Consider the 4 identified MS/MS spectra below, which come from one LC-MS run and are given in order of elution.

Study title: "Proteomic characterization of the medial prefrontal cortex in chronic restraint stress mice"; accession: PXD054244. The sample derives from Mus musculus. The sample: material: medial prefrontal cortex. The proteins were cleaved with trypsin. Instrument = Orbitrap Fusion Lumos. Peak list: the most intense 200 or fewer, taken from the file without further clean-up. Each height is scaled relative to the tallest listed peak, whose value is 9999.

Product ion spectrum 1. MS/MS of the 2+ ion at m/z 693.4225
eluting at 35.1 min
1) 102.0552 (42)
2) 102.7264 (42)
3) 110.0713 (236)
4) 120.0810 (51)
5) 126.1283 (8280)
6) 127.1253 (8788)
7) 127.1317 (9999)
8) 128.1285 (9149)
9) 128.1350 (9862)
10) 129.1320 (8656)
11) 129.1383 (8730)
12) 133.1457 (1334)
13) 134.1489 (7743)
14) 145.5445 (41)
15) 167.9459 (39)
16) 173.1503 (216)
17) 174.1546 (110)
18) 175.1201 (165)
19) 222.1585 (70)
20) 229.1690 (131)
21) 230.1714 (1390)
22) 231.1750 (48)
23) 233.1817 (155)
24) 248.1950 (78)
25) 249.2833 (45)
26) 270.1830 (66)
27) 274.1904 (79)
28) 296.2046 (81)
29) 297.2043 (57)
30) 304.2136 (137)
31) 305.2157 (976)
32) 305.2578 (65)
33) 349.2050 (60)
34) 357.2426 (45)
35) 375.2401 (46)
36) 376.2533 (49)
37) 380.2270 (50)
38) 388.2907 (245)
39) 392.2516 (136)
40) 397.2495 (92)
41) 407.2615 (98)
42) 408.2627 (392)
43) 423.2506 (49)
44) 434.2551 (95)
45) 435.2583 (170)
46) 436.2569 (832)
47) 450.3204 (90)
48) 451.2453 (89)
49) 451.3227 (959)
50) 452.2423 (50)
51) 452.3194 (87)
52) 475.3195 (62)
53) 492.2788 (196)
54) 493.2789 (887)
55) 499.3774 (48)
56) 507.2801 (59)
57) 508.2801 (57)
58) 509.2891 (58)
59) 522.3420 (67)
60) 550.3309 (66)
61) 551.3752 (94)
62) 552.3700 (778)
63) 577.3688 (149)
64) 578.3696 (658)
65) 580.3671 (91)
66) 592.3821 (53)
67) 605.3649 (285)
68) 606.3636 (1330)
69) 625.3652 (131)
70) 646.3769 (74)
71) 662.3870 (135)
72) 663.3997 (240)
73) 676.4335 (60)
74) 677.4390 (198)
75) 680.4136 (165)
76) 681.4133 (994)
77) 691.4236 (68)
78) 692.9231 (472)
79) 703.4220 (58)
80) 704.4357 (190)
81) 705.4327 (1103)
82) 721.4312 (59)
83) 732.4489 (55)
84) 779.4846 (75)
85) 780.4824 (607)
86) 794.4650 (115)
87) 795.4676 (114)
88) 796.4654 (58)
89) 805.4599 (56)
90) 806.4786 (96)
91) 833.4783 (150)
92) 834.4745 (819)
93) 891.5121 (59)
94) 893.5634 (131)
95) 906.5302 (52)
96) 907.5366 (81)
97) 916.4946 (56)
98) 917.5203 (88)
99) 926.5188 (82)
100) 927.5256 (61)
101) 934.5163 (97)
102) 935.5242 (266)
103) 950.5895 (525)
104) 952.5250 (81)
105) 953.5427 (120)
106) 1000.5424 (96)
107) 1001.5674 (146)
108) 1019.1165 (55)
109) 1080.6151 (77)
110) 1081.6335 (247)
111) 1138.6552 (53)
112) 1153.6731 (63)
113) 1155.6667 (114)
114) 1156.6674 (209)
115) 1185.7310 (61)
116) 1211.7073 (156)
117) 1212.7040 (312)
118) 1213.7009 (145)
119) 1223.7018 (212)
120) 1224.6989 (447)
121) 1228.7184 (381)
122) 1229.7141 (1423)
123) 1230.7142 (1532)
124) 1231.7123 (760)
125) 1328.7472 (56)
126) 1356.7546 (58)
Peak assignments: {"451.32": "y1", "552.37": "y2", "681.41": "y3", "780.48": "y4", "893.56": "y5", "950.59": "y6", "436.26": "b1", "493.28": "b2", "606.36": "b3", "705.43": "b4", "834.47": "b5", "935.52": "b6", "663.40": "y3-H2O", "917.52": "b6-H2O", "408.26": "a1", "578.37": "a3", "677.44": "a4", "806.48": "a5", "270.18": "internal GLV", "102.06": "immonium E", "305.22": "intact tag", "126.13": "reporter ion", "127.13": "reporter ion", "127.13": "reporter ion", "128.13": "reporter ion", "128.14": "reporter ion", "129.13": "reporter ion", "129.14": "reporter ion", "133.15": "reporter ion", "134.15": "reporter ion"}
Sequences that fit: {"(+304.21)-MGLVETK(+304.21)": "confident, 99%"}
Calculated monoisotopic mass: 1384.8245 Da
Intensity explained: 85%
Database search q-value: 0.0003
Source protein: Methylglutaconyl-CoA hydratase, mitochondrial (Auh, Q9JLZ3)
Measured neutral mass: 1384.830 Da

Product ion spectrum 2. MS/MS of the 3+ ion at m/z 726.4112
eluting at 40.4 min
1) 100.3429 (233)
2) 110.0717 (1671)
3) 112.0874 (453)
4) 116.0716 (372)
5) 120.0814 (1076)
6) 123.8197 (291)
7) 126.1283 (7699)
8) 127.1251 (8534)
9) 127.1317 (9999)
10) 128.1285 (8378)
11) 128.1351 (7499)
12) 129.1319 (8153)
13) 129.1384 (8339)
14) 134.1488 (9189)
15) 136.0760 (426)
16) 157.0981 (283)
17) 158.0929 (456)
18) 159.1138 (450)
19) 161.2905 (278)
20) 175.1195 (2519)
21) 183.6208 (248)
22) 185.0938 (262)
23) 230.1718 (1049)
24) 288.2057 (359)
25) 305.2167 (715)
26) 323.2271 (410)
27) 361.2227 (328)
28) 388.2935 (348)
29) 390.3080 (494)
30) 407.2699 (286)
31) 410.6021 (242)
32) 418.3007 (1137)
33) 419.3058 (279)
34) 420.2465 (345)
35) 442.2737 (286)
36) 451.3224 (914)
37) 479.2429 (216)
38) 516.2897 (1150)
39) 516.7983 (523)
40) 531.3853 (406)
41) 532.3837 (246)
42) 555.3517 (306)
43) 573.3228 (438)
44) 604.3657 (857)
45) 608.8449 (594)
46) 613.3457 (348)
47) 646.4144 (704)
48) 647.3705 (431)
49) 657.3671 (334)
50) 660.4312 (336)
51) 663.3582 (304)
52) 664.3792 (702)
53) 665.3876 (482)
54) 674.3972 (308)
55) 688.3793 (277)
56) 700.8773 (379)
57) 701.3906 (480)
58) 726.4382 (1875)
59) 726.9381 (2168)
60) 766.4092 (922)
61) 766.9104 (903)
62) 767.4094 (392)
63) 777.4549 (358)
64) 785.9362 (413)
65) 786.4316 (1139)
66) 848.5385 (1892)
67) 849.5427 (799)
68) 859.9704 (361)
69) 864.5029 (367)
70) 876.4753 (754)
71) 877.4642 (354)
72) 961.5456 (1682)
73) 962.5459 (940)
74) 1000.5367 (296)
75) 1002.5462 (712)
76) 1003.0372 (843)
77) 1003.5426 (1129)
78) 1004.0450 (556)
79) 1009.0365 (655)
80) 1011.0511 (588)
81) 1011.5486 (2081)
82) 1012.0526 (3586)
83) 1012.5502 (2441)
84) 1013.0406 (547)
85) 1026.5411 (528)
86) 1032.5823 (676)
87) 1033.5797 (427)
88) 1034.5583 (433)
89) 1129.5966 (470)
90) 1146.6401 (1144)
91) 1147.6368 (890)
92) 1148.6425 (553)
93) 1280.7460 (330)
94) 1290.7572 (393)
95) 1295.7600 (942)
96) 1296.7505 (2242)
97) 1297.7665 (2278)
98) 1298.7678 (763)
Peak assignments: {"175.12": "y1", "361.22": "y3", "664.38": "y6", "777.45": "y7", "864.50": "y8", "961.55": "y9", "1032.58": "y10", "516.80": "y10²⁺", "1146.64": "y11", "766.41": "y14²⁺", "418.30": "b1", "531.39": "b2", "646.41": "b3", "516.29": "b6²⁺", "573.32": "b7²⁺", "608.84": "b8²⁺", "657.37": "b9²⁺", "700.88": "b10²⁺", "785.94": "b12²⁺", "158.09": "y1-NH3", "442.27": "y4-H2O", "1129.60": "y11-NH3", "390.31": "a1", "112.09": "immonium R-NH3", "120.08": "immonium F", "305.22": "intact tag", "126.13": "reporter ion", "127.13": "reporter ion", "127.13": "reporter ion", "128.13": "reporter ion", "128.14": "reporter ion", "129.13": "reporter ion", "129.14": "reporter ion", "134.15": "reporter ion", "419.31": "b1 13C", "532.38": "b2 13C", "665.39": "y6 13C", "766.91": "y14²⁺ 13C", "767.41": "y14²⁺ 13C2", "962.55": "y9 13C", "1033.58": "y10 13C", "1147.64": "y11 13C", "1148.64": "y11 13C2"}
Sequences that fit: {"(+304.21)-LIDRNDNAPSIGFVSVR": "confident, 99%"}
Calculated monoisotopic mass: 2176.1925 Da
Intensity explained: 68%
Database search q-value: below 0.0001
Source protein: Protocadherin 17 (Pcdh17, Q5HZI5)
Measured neutral mass: 2176.212 Da

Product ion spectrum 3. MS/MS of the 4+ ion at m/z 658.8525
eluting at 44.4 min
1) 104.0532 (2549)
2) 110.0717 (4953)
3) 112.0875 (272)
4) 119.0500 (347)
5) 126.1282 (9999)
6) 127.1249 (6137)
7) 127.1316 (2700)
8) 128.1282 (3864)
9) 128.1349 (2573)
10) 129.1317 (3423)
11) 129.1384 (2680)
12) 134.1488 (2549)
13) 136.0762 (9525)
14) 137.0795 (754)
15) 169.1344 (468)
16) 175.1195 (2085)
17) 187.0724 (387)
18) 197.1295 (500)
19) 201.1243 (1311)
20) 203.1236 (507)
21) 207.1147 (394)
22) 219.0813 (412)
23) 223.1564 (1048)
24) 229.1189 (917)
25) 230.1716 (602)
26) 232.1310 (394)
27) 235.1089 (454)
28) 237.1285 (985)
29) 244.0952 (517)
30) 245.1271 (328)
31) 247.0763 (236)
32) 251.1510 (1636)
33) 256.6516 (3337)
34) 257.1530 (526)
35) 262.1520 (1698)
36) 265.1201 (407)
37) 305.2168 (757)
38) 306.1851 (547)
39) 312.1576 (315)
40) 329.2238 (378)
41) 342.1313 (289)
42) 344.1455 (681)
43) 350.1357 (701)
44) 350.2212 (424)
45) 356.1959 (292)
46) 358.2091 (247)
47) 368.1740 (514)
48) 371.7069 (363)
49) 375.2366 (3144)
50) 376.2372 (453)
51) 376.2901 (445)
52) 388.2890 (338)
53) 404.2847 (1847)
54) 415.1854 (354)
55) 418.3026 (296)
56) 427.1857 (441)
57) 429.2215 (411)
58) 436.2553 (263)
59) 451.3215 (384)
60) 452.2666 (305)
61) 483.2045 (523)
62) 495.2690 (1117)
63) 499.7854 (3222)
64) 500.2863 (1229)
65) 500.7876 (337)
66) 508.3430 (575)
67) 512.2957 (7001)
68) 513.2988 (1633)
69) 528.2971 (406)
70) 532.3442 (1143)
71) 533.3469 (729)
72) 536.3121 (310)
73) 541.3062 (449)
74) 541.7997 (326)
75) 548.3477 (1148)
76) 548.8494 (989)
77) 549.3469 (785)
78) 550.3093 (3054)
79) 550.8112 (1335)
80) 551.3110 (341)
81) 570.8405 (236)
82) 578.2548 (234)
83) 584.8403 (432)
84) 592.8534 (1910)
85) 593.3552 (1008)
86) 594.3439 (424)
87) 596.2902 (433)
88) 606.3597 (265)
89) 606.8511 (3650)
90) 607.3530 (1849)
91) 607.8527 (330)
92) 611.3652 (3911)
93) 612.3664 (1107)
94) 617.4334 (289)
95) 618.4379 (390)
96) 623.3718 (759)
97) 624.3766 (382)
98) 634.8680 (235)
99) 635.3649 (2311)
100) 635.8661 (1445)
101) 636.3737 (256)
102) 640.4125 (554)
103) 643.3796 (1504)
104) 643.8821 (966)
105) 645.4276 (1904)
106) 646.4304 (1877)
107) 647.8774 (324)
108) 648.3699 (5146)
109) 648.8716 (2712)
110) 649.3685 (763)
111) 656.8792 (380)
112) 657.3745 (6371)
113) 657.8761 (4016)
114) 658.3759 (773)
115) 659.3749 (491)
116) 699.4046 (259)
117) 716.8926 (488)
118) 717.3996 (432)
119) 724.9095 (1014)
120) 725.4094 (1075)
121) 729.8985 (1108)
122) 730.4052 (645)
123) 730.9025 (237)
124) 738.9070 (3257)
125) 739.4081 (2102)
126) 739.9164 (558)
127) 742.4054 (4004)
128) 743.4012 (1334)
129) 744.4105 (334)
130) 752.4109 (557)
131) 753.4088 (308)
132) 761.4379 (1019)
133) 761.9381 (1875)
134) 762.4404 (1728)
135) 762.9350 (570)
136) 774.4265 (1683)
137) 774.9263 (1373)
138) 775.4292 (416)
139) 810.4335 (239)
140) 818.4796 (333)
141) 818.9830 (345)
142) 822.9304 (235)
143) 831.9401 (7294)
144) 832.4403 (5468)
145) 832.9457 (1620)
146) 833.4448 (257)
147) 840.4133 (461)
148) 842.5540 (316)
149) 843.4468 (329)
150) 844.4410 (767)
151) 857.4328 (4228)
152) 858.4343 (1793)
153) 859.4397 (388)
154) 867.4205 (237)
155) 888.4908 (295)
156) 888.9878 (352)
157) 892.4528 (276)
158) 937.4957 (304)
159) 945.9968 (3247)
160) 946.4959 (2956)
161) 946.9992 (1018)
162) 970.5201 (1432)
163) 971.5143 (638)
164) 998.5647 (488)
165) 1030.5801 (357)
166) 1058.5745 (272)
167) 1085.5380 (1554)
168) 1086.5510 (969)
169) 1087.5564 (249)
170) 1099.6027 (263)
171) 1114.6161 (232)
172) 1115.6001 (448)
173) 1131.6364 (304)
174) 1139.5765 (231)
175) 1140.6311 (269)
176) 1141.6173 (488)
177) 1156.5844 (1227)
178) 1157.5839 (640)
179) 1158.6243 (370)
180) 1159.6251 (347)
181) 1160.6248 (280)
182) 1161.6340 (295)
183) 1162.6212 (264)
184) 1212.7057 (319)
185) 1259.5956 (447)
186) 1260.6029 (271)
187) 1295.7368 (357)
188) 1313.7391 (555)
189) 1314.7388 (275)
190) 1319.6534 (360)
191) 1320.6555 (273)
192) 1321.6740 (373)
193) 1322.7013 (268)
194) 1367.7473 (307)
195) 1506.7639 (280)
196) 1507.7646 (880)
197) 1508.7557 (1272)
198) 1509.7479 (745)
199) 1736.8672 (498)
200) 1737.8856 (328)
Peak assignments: {"175.12": "y1", "262.15": "y2", "375.24": "y3", "512.30": "y4", "256.65": "y4²⁺", "611.37": "y5", "306.19": "y5²⁺", "742.41": "y6", "371.71": "y6²⁺", "857.43": "y7", "429.22": "y7²⁺", "970.52": "y8", "1085.54": "y9", "1156.58": "y10", "1319.65": "y11", "404.28": "b1", "329.22": "b3²⁺", "998.56": "b6", "499.79": "b6²⁺", "1099.60": "b7", "550.31": "b7²⁺", "1212.71": "b8", "606.85": "b8²⁺", "1313.74": "b9", "738.91": "b10²⁺", "774.43": "b11²⁺", "831.94": "b12²⁺", "888.49": "b13²⁺", "946.00": "b14²⁺", "245.13": "y2-NH3", "358.21": "y3-NH3", "495.27": "y4-NH3", "594.34": "y5-NH3", "840.41": "y7-NH3", "640.41": "b3-NH3", "541.31": "b7-H2O²⁺", "541.80": "b7-NH3²⁺", "1295.74": "b9-H2O", "648.37": "b9-H2O²⁺", "729.90": "b10-H2O²⁺", "822.93": "b12-H2O²⁺", "376.29": "a1", "187.07": "internal AD", "201.12": "internal LS", "207.11": "internal YA-CO", "219.08": "internal DM-CO", "223.16": "internal HL-CO", "229.12": "internal DL", "235.11": "internal YA", "247.08": "internal DM", "251.15": "internal HL", "265.12": "internal TY", "342.13": "internal PED", "344.15": "internal DLD", "350.14": "internal YAD", "350.22": "internal VHL", "368.17": "internal MVH", "415.19": "internal ADLD", "483.20": "internal DMVH", "104.05": "immonium M", "110.07": "immonium H", "112.09": "immonium R-NH3", "136.08": "immonium Y", "305.22": "intact tag", "126.13": "reporter ion", "127.12": "reporter ion", "127.13": "reporter ion", "128.13": "reporter ion", "128.13": "reporter ion", "129.13": "reporter ion", "129.14": "reporter ion", "134.15": "reporter ion", "137.08": "immonium Y 13C", "257.15": "y4²⁺ 13C", "376.24": "y3 13C", "500.29": "b6²⁺ 13C", "500.79": "b6²⁺ 13C2", "513.30": "y4 13C", "550.81": "b7²⁺ 13C", "551.31": "b7²⁺ 13C2", "607.35": "b8²⁺ 13C", "607.85": "b8²⁺ 13C2", "612.37": "y5 13C", "648.87": "b9-H2O²⁺ 13C", "649.37": "b9-H2O²⁺ 13C2", "730.41": "b10-H2O²⁺ 13C", "730.90": "b10-H2O²⁺ 13C2", "739.41": "b10²⁺ 13C", "739.92": "b10²⁺ 13C2", "774.93": "b11²⁺ 13C", "775.43": "b11²⁺ 13C2", "832.44": "b12²⁺ 13C", "832.95": "b12²⁺ 13C2", "833.44": "b12²⁺ 13C3", "858.43": "y7 13C", "859.44": "y7 13C2", "888.99": "b13²⁺ 13C", "946.50": "b14²⁺ 13C", "947.00": "b14²⁺ 13C2", "1157.58": "y10 13C", "1314.74": "b9 13C", "1320.66": "y11 13C"}
Sequences that fit: {"(+304.21)-VPRPEDTLTYADLDMVHLSR": "confident, 99%"}
Calculated monoisotopic mass: 2631.3651 Da
Intensity explained: 72%
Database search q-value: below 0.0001
Measured neutral mass: 2631.381 Da

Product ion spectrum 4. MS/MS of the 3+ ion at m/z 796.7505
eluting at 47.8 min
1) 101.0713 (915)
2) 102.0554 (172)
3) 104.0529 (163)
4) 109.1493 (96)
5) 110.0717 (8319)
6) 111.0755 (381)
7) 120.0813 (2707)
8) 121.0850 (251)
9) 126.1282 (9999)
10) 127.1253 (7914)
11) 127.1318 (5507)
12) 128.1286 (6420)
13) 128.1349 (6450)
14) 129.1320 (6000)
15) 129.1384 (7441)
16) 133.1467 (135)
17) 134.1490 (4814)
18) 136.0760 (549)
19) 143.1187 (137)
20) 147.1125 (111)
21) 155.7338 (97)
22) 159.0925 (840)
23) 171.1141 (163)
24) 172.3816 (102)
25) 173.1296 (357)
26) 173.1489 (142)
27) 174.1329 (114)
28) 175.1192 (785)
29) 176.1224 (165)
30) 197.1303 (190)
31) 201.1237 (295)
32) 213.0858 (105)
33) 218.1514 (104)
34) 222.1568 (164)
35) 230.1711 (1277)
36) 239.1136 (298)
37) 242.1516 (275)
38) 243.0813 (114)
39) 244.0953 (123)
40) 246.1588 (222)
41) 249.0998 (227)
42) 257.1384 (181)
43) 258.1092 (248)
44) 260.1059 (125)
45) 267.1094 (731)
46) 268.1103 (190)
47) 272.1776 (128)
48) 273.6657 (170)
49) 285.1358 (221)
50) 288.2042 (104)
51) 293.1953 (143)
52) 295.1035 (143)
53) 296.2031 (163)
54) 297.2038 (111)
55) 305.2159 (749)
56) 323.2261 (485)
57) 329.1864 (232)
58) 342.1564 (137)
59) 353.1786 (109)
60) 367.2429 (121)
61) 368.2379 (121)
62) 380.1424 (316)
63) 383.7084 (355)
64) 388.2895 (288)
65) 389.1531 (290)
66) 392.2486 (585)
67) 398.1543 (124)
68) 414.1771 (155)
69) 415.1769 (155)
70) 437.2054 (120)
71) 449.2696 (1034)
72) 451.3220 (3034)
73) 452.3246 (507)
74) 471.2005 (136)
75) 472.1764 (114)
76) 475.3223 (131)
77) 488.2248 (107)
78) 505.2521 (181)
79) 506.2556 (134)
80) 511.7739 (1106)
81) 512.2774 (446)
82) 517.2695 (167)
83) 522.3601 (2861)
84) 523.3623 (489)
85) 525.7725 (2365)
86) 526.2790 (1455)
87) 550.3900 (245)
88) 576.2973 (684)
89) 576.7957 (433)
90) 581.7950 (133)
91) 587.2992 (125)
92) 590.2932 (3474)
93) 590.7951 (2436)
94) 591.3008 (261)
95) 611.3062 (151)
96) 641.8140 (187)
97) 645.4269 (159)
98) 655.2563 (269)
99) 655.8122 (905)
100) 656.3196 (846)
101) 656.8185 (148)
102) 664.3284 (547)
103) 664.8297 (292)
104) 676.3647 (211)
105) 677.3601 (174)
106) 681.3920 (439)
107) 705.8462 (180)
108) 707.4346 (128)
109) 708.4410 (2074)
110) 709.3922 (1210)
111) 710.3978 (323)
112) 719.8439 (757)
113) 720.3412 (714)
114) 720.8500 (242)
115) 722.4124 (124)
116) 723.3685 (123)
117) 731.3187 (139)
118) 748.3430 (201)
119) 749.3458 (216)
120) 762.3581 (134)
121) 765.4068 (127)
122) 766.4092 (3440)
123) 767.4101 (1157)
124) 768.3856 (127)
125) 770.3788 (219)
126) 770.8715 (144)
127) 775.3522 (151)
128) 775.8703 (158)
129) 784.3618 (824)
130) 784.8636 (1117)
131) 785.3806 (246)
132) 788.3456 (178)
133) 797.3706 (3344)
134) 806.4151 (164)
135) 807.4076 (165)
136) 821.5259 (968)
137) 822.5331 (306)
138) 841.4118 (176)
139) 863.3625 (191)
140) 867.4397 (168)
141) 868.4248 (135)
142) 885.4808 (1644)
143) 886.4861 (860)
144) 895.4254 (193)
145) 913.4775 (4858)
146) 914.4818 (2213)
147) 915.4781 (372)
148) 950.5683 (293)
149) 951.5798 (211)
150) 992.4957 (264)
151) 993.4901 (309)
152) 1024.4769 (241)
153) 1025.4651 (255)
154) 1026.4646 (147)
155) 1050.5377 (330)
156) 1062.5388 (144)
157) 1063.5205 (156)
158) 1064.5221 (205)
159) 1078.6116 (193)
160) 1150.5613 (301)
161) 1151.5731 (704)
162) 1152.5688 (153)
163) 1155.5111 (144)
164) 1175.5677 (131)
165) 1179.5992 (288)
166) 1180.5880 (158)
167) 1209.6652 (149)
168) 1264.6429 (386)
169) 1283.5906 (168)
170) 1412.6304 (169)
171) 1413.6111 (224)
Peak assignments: {"451.32": "y1", "522.36": "y2", "708.44": "y3", "821.53": "y4", "950.57": "y5", "1209.67": "y7", "392.25": "b1", "449.27": "b2", "709.39": "b4", "766.41": "b5", "913.48": "b6", "1050.54": "b7", "525.77": "b7²⁺", "590.29": "b8²⁺", "655.81": "b9²⁺", "719.84": "b10²⁺", "784.36": "b11²⁺", "681.39": "a4", "885.48": "a6", "239.11": "internal HE-CO", "249.10": "internal HE-H2O", "257.14": "internal FH-CO", "258.11": "internal QE", "260.11": "internal MQ", "267.11": "internal HE", "285.14": "internal FH", "342.16": "internal GFH", "380.14": "internal HEM-H2O", "389.15": "internal EMQ", "398.15": "internal HEM", "414.18": "internal FHE", "471.20": "internal GFHE", "731.32": "internal PYGFHE", "101.07": "immonium Q", "102.06": "immonium E", "104.05": "immonium M", "110.07": "immonium H", "120.08": "immonium F", "136.08": "immonium Y", "159.09": "immonium W", "305.22": "intact tag", "126.13": "reporter ion", "127.13": "reporter ion", "127.13": "reporter ion", "128.13": "reporter ion", "128.13": "reporter ion", "129.13": "reporter ion", "129.14": "reporter ion", "133.15": "reporter ion", "134.15": "reporter ion", "111.08": "immonium H 13C", "121.09": "immonium F 13C", "268.11": "internal HE 13C", "452.32": "y1 13C", "523.36": "y2 13C", "526.28": "b7²⁺ 13C", "590.80": "b8²⁺ 13C", "591.30": "b8²⁺ 13C2", "656.32": "b9²⁺ 13C", "656.82": "b9²⁺ 13C2", "710.40": "b4 13C", "720.34": "b10²⁺ 13C", "767.41": "b5 13C", "784.86": "b11²⁺ 13C", "822.53": "y4 13C", "886.49": "a6 13C", "914.48": "b6 13C", "915.48": "b6 13C2", "951.58": "y5 13C"}
Sequences that fit: {"(+304.21)-SGPYGFHEMQELWAK(+304.21)": "confident, 99%"}
Calculated monoisotopic mass: 2387.2229 Da
Intensity explained: 82%
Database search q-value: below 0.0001
Source protein: DnaJ heat shock protein family (Hsp40) member C13 (Dnajc13, D4AFX7)
Measured neutral mass: 2387.230 Da